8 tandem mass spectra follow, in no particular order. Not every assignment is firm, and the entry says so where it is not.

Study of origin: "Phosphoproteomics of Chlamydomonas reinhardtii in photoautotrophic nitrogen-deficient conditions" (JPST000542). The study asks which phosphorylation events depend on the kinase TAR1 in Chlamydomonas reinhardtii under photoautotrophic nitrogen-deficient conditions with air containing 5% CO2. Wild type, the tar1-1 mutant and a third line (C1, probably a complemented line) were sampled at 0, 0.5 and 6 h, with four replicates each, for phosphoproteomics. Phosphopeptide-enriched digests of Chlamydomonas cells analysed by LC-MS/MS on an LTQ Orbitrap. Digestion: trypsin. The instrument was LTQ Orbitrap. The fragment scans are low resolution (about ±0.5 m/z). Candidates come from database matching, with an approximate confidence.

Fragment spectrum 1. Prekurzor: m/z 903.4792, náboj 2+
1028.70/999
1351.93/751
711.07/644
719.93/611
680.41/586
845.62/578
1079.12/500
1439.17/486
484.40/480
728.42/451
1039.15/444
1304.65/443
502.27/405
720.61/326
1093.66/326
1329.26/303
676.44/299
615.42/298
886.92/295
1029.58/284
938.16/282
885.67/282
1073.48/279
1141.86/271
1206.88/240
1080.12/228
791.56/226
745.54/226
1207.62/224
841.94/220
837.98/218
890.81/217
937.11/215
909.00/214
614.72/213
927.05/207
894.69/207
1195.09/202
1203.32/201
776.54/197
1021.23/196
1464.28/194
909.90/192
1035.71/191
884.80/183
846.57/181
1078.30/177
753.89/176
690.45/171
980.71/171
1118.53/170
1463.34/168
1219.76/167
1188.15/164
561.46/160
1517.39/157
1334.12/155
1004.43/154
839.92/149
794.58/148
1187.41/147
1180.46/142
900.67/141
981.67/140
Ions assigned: y4+ = 502.27, y5+ +L = 615.42, y6+ +L = 728.42, y8+ +TA = 900.67, y9+ +Q = 1028.70, y10+ +L = 1141.86, y12+ +PL = 1351.93, y12++ = 676.44, y13+ +S = 1439.17, y13++ = 719.93, b12+ = 1304.65, y4-H2O+ = 484.40, b7-H3PO4+ = 680.41, b10-H3PO4+ = 980.71, b11-H3PO4+ = 1093.66, b12-H3PO4+ = 1206.88, parent-H2O++ = 894.69, y9+ isotope = 1029.58
Proposed peptide: S[Phospho]LSSPLLQTALLQQAR
Certainty: probable, 95%
Could also be: none found
Share of listed intensity explained: 41%
Order taken from the database: S1-S3, P5-L6, T9-A10, Q13-R16

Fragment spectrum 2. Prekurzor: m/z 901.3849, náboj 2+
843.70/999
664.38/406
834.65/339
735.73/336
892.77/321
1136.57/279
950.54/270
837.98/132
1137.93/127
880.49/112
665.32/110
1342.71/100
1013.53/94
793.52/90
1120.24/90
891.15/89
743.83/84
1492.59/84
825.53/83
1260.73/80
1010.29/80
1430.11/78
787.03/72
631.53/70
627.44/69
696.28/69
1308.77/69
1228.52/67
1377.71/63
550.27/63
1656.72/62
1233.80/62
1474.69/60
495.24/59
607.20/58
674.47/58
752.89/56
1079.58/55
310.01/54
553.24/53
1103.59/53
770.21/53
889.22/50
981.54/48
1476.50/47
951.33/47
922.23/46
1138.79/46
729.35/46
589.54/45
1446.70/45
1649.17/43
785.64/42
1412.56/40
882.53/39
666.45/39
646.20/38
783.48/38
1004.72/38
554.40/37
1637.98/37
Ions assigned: y6+ = 664.38, y10+ = 950.54, y11+ +E = 1079.58, y12+ +G = 1136.57, b17+ = 1492.59, y5-NH3+ = 550.27, y15-H2O+ = 1377.71, b10-H2O+ = 891.15, b11-H3PO4+ = 882.53, b17-H2O+ = 1474.69, parent-H2O++ = 892.77, y6+ isotope = 665.32
Proposed peptide: APAS[Phospho]SGDGEGASAPSAVYK
Certainty: possible, 55%
Could also be: APASS[Phospho]GDGEGASAPSAVYK [possible, 45%]
Localization is not certain.

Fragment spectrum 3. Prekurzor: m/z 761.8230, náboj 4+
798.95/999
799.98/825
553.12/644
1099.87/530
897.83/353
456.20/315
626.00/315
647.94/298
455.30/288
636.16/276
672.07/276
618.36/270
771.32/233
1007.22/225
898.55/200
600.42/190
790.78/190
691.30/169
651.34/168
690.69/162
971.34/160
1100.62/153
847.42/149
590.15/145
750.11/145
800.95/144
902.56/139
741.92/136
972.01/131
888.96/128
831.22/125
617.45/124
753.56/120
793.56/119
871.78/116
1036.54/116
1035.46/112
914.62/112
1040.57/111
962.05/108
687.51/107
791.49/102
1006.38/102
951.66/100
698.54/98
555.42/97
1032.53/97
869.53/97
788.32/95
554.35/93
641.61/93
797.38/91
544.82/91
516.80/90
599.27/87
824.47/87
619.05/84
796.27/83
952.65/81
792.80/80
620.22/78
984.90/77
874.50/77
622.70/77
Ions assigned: y4+ = 456.20, y5+ +P = 553.12, y7+ +LT[Phospho] = 847.42, y9+ +GQ = 1032.53, y11++ +FA = 626.00, y14++ +EPV = 788.32, b11++ = 651.34, b16++ = 897.83, b18++ +FA = 1007.22, b19++ +G = 1035.46, b20++ +Q = 1099.87, y5-H3PO4+ = 455.30
Proposed peptide: VM[Oxidation]DTIQESHDEPAEPVFAGQLT[Phospho]PGGS[Phospho]R
Certainty: probable, 90%
Could also be: none found
Share of listed intensity explained: 28%
Order taken from the database: V1-E11, P12-A13, E14-V16, F17-A18, L21-T22, G24-R27

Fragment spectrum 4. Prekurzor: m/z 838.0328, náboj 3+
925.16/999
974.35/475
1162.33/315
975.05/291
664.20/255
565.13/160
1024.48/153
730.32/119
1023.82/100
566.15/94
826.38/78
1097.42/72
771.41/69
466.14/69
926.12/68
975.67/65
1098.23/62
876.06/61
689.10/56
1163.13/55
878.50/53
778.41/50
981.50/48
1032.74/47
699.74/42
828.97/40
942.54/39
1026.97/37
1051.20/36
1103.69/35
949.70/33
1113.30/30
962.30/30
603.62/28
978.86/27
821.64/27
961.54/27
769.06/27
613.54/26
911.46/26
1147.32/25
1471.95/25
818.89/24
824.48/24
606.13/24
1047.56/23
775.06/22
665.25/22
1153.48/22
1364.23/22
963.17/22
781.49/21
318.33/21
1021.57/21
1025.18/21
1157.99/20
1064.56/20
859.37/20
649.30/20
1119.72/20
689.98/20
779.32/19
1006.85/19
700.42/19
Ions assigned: y3+ +GNK = 318.33, y7+ = 730.32, y8+ +E = 859.37, y12++ = 649.30, y17++ = 925.16, y18++ +V = 974.35, y19++ +V = 1023.82, y20++ +F = 1097.42, y21++ +E = 1162.33, b3+ +[Acetyl]-M[Oxidation]EF = 466.14, b4+ +V = 565.13, b5+ +V = 664.20, b14-H3PO4++ = 778.41, b5+ isotope = 665.25
Proposed peptide: [Acetyl]-M[Oxidation]EFVVPEPEVSALS[Phospho]EPEGEGNK
Certainty: possible, 55%
Could also be: [Acetyl]-M[Oxidation]EFVVPEPEVS[Phospho]ALSEPEGEGNK [possible, 40%]
Localization is not certain.

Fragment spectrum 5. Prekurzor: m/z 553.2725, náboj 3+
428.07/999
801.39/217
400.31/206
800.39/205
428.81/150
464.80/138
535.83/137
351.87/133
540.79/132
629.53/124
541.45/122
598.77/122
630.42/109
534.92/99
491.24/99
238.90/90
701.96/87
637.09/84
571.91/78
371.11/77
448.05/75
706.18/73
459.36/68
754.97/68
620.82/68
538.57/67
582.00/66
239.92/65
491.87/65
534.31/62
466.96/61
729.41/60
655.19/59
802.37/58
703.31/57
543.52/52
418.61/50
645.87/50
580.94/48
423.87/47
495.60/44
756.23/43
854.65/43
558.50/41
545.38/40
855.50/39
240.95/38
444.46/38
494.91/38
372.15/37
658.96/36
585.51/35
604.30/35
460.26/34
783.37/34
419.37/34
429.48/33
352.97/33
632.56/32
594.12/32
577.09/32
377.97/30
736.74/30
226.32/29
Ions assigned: y6+ = 571.91, y10++ = 428.81, b4+ = 464.80, b13++ = 629.53
Proposed peptide: SLS[Phospho]PSLHAAAATAGAPR
Certainty: probable, 90%
Could also be: none found
Share of listed intensity explained: 9%
Order taken from the database: S1-P4, S5-H7, T12-A13, G14-R17

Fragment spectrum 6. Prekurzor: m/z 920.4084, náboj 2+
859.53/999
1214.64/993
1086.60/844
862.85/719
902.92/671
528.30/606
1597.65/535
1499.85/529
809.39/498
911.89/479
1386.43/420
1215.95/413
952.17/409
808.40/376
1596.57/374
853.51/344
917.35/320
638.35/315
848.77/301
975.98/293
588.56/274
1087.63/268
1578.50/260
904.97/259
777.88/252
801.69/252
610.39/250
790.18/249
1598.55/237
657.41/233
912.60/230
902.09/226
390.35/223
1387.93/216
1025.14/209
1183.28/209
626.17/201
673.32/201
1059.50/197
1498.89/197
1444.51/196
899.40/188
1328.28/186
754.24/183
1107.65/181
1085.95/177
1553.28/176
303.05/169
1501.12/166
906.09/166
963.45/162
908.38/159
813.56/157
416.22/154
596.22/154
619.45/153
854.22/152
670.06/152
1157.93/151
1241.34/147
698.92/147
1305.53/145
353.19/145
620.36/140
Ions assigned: y6+ = 588.56, y9+ +PSS = 859.53, y12+ +GLG = 1086.60, y14+ +GA = 1214.64, y16+ +GD = 1386.43, y18++ +QS = 801.69, b6+ = 626.17, b8+ +GA = 754.24, b18+ = 1596.57, y7-H2O+ = 657.41, y10-NH3+ = 899.40, b6-H3PO4+ = 528.30, b11-H2O+ = 963.45, parent-H2O++ = 911.89, y12+ isotope = 1087.63
Proposed peptide: AS[Phospho]QSGDGAGLGPSSSSGLPK
Certainty: likely, 75%
Could also be: ASQS[Phospho]GDGAGLGPSSSSGLPK [unlikely, 25%]
Localization is not certain.

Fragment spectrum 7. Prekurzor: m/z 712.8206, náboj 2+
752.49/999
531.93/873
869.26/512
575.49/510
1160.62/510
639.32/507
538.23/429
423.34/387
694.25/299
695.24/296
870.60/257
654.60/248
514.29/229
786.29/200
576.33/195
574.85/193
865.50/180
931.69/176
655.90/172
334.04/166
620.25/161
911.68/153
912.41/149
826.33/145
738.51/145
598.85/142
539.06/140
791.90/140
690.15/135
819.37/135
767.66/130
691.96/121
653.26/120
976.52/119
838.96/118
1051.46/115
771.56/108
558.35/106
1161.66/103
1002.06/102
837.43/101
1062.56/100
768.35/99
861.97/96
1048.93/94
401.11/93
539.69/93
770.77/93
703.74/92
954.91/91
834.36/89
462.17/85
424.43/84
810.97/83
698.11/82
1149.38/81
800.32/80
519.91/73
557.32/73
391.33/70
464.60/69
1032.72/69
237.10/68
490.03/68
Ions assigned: y3+ +FEK = 423.34, y4+ +D = 538.23, y5+ +T = 639.32, y6+ +L = 752.49, y7+ +I = 865.50, y9+ +S[Phospho]Q = 1160.62, b6+ = 786.29, b9+ +TDF = 1149.38, y8-NH3+ = 976.52, y9-H3PO4+ = 1062.56, y9-H3PO4++ = 531.93, b3-H3PO4+ = 334.04, b4-H3PO4+ = 462.17, b5-H3PO4+ = 575.49, b6-H2O+ = 768.35, b7-H2O+ = 869.26, b9-H3PO4+ = 1051.46, a2+ = 237.10, parent-H2O++ = 703.74, y3+ isotope = 424.43, y4+ isotope = 539.06, b5-H3PO4+ isotope = 576.33, y9+ isotope = 1161.66
Proposed peptide: TYS[Phospho]QILTDFEK
Certainty: probable, 95%
Could also be: none found
Share of listed intensity explained: 55%
Order taken from the database: T1-Y2, S3-Q4, E10-K11

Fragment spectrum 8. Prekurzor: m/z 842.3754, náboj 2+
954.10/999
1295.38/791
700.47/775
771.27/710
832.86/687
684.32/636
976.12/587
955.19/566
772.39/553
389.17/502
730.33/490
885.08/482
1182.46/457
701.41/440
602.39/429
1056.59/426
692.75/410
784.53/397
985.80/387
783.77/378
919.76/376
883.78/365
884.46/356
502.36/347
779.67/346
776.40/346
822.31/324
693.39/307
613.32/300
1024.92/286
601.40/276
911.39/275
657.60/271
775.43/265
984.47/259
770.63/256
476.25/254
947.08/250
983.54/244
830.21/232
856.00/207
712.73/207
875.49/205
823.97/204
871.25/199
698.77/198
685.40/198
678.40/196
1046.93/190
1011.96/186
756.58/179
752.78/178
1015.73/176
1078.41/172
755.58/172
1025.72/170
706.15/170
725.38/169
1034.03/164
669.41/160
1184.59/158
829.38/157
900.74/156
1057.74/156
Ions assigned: y4+ = 389.17, y5+ +I = 502.36, y6+ +V = 601.40, y7+ +E = 730.33, y12++ = 602.39, b11+ = 1182.46, b12+ +I = 1295.38
Proposed peptide: [Acetyl]-AVTS[Phospho]DTDAAEVIGNAK
Certainty: possible, 45%
Could also be: [Acetyl]-AVT[Phospho]SDTDAAEVIGNAK [unlikely, 25%]; [Acetyl]-AVTSDT[Phospho]DAAEVIGNAK [unlikely, 20%]
Localization is not certain.